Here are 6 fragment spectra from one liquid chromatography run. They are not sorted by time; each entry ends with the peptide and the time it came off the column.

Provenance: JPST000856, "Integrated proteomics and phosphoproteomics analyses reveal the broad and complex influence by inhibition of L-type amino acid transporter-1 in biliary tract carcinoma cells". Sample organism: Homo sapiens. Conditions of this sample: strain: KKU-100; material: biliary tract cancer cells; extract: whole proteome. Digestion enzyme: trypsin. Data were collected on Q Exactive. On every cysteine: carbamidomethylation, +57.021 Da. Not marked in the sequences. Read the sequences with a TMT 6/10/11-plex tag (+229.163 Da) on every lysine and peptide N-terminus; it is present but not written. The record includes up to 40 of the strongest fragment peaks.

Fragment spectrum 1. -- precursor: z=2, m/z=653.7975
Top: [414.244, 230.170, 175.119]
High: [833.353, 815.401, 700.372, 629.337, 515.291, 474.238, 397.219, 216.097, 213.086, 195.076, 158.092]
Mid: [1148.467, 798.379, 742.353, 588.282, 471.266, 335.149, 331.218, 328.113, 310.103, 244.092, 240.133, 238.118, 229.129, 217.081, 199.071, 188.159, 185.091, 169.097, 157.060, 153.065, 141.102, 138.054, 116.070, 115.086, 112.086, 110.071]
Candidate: EDGGPGTECR
Confidence in the match: near certain, 99%
Peaks accounted for:
175.12	y1+
230.17	intact tag
158.09	y1-NH3+
833.35	y8+
474.24	b2+
335.15	y2+
588.28	b4+
112.09	Imm-R-NH3
742.35	b6+
331.22	a1+
RT: 35.0 min

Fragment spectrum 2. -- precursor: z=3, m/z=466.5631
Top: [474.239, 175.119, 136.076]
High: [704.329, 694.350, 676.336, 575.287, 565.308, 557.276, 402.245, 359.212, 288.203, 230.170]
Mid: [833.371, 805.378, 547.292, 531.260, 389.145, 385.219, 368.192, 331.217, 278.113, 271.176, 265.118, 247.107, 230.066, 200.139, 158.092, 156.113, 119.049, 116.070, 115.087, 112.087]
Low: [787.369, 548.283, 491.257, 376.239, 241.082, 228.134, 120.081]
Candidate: EDTEEYNLR
Confidence in the match: near certain, 99%
Peaks accounted for:
474.24	b2+
136.08	Imm-Y
175.12	y1+
565.31	y4+
359.21	b1+
575.29	b3+
402.25	y3+
557.28	b3-H2O+
230.17	intact tag
694.35	y5+
288.20	y2+
676.34	y5-H2O+
704.33	b4+
547.29	a3+
158.09	y1-NH3+
385.22	y3-NH3+
331.22	a1+
200.14	internal-NL-CO
278.11	internal-YN
271.18	y2-NH3+
805.38	y6-H2O+
833.37	b5+
112.09	Imm-R-NH3
548.28	y4-NH3+
228.13	internal-NL
RT: 61.2 min

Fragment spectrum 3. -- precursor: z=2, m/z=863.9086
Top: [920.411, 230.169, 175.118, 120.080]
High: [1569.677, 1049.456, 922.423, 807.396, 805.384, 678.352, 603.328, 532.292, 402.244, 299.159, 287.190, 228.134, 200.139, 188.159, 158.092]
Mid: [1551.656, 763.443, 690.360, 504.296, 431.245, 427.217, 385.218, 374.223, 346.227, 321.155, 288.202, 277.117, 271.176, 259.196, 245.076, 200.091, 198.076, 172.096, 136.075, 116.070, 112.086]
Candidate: GSGTASDDEFENLR
Confidence in the match: near certain, 99%
Peaks accounted for:
175.12	y1+
120.08	Imm-F
920.41	b8+
230.17	intact tag
807.40	y6+
228.13	internal-NL
922.42	y7+
158.09	y1-NH3+
1049.46	b9+
603.33	b5+
805.38	b7+
402.24	y3+
678.35	y5+
532.29	b4+
287.19	b1+
200.14	internal-NL-CO
245.08	internal-DE
385.22	y3-NH3+
288.20	y2+
259.20	a1+
277.12	internal-EF
271.18	y2-NH3+
374.22	b2+
112.09	Imm-R-NH3
431.25	b3+
504.30	a4+
690.36	b6+
346.23	a2+
RT: 75.0 min

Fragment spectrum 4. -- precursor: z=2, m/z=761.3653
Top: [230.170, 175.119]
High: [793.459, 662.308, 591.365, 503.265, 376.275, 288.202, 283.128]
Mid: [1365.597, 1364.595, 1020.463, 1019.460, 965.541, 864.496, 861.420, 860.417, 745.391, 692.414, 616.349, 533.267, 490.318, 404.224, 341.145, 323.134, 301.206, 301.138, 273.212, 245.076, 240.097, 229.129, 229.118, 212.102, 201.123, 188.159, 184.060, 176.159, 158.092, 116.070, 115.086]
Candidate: ASDLEDEESAAR
Confidence in the match: near certain, 99%
Peaks accounted for:
230.17	intact tag
175.12	y1+
503.27	b3+
662.31	y6+
158.09	y1-NH3+
404.22	y4+
860.42	b6+
273.21	a1+
616.35	b4+
745.39	b5+
301.21	b1+
533.27	y5+
1019.46	y9+
229.13	y2-NH3+
RT: 60.8 min

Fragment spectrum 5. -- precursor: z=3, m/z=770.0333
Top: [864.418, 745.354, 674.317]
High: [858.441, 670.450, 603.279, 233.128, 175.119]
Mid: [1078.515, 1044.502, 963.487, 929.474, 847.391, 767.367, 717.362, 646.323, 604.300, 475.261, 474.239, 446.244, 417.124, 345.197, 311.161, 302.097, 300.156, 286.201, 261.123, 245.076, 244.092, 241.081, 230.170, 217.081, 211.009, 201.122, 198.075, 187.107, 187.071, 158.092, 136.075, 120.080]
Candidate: DEEAALADGEDVPYENSVR
Confidence in the match: near certain, 99%
Peaks accounted for:
745.35	b5+
674.32	b4+
864.42	y7+
603.28	b3+
175.12	y1+
858.44	b6+
233.13	internal-PY-CO
187.07	internal-AD
302.10	internal-DGE
230.17	intact tag
717.36	a5+
136.08	Imm-Y
475.26	y4+
767.37	y6+
847.39	y7-NH3+
245.08	internal-ED
604.30	y5+
963.49	y8+
646.32	a4+
261.12	internal-PY
158.09	y1-NH3+
474.24	b2+
417.12	internal-DGED
345.20	b1+
217.08	internal-ED-CO
929.47	b7+
187.11	internal-SV
1078.52	y9+
244.09	internal-EN
300.16	internal-LAD
446.24	a2+
1044.50	b8+
RT: 91.5 min

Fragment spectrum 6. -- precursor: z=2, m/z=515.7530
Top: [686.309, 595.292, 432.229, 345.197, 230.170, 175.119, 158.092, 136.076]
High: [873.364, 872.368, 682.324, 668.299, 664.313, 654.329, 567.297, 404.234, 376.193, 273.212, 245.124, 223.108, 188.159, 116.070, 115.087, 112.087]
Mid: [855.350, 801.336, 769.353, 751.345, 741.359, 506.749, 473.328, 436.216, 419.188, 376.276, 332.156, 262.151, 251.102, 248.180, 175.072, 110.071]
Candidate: DSYSSSR
Confidence in the match: near certain, 99%
Peaks accounted for:
686.31	y6+
175.12	y1+
345.20	b1+
432.23	b2+
136.08	Imm-Y
158.09	y1-NH3+
230.17	intact tag
595.29	b3+
567.30	a3+
682.32	b4+
112.09	Imm-R-NH3
404.23	a2+
245.12	y2-NH3+
223.11	internal-SY-CO
668.30	y6-H2O+
664.31	b4-H2O+
654.33	a4+
741.36	a5+
251.10	internal-SY
751.35	b5-H2O+
769.35	b5+
175.07	internal-SS
332.16	y3-NH3+
419.19	y4-NH3+
262.15	y2+
506.75	parent-H2O++
436.22	y4+
RT: 32.2 min